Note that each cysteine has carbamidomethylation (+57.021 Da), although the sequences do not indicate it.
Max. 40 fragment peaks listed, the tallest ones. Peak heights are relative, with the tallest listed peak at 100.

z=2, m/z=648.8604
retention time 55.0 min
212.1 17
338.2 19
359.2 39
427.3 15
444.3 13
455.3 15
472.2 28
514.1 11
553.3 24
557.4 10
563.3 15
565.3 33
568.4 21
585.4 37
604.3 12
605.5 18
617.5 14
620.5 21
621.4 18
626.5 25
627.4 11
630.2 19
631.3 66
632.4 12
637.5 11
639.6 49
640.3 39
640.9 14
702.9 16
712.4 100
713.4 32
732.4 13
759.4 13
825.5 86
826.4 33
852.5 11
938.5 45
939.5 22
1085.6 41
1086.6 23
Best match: PNFLLFNLYR (prob. 99%)
Mods: none | Molecular formula: C64H93N15O14 | Calculated monoisotopic mass: 1295.7026 Da | Intensity explained: 63% | Bond coverage: 6 of 9 | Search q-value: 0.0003 | Precursor neutral mass: 1295.706 Da | Cleavage: one end was not made by the enzyme
Matched peaks: 338.2 (y2 +YR), 565.3 (y4 +NL), 712.4 (y5 +F), 825.5 (y6 +L), 938.5 (y7 +L), 1085.6 (y8 +F), 212.1 (b2 +PN), 359.2 (b3 +F), 472.2 (b4 +L), 585.4 (b5 +L), 732.4 (b6 +F), 455.3 (b4-NH3), 568.4 (b5-NH3), 444.3 (a4), 639.6 (prec-H2O^2), 713.4 (y5 M+1), 826.4 (y6 M+1), 939.5 (y7 M+1), 1086.6 (y8 M+1)

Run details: Recorded for this sample: run type: standard; material: synthetic tryptic peptide pool. MS/MS on Orbitrap Fusion ETD, fragmentation by CID. Low-resolution MS/MS; allow 0.5 m/z on fragment masses. The sample consists of synthetic peptides.